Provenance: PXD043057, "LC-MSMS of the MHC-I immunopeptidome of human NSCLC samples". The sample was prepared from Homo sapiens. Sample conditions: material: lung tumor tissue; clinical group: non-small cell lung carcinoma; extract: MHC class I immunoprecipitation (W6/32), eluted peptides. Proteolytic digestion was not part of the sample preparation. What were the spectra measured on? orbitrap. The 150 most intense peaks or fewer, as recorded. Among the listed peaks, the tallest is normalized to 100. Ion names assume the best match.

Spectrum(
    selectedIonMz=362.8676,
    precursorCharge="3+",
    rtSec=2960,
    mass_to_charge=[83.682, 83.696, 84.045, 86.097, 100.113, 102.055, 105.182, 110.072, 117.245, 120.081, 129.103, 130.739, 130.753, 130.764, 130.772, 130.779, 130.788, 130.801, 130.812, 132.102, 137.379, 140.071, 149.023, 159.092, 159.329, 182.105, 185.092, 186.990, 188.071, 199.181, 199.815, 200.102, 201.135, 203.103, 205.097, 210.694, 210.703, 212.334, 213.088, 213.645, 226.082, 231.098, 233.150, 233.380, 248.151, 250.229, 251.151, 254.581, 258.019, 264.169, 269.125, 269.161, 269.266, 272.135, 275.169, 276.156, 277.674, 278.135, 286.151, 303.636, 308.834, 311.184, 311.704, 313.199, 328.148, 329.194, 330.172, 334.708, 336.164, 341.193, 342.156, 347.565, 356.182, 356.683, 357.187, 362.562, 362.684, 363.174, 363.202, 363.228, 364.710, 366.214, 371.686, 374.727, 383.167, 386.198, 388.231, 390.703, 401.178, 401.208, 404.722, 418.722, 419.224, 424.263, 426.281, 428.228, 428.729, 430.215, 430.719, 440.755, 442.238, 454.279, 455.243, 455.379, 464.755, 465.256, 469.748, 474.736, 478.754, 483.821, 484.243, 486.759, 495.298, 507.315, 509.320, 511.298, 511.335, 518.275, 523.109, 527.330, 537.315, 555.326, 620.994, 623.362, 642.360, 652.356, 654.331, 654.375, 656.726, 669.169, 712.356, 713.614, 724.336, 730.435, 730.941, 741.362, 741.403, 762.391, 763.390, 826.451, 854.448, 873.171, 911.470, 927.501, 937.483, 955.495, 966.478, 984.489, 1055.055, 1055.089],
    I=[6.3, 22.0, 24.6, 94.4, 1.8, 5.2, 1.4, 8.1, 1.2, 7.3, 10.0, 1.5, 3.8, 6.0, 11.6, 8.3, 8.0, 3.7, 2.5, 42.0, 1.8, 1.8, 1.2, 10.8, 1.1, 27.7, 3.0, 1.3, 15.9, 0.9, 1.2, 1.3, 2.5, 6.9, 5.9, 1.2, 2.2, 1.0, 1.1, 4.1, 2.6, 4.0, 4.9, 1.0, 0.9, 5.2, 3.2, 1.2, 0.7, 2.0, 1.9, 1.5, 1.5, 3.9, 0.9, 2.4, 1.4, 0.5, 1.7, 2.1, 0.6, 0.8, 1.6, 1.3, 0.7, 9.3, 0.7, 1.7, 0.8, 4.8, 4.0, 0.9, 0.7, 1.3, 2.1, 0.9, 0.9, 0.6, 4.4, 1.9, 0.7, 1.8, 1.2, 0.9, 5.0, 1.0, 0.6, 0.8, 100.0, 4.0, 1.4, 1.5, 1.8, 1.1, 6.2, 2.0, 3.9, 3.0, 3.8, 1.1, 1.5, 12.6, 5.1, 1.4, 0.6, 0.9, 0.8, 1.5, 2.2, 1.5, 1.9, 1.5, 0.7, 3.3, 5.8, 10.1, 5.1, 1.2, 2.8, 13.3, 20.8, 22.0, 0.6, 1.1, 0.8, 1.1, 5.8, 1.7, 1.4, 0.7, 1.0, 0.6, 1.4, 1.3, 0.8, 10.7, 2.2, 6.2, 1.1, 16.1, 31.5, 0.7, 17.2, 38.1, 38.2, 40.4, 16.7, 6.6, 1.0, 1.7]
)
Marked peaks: y1+ +L = 132.102, y2+ +T = 233.150, b2+ +ER = 286.151, b3+ +D = 401.178, b5+ +PR = 654.331, b6+ +S = 741.362, b7+ +L = 854.448, b8+ +T = 955.495, y6-H2O++ = 334.708, b2-NH3+ = 269.125, b3-H2O+ = 383.167, b6-NH3+ = 724.336, b7-H2O++ = 418.722, b8-H2O+ = 937.483, a1+ = 102.055, a7+ = 826.451, a8+ = 927.501, internal-DP-CO = 185.092, internal-DP = 213.088, internal-RD = 272.135, internal-PRS = 341.193, internal-PRSL = 454.279, internal-PRSLT = 555.326, immonium E-H2O = 84.045, immonium L/I = 86.097
Candidate peptides:
- ERDPRSLTL	firm
Monoisotopic mass: 1085.5829 Da | Mass error: -1.8 ppm | Intensity explained: 54% | Backbone bonds with an ion: 6 of 8 | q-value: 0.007 | Species: Homo sapiens | Measured neutral mass: 1085.581 Da | Order taken from the database: E1-R2, P4-R5
Likely co-fragmented peptide: TENSAKLHW, charge 3, m/z 362.52; its peaks: y1+ = 205.097, b2+ = 231.098, y2+ = 342.156, y3+ = 455.243, y5+ = 654.375, y6+ = 741.403, y8+ = 984.489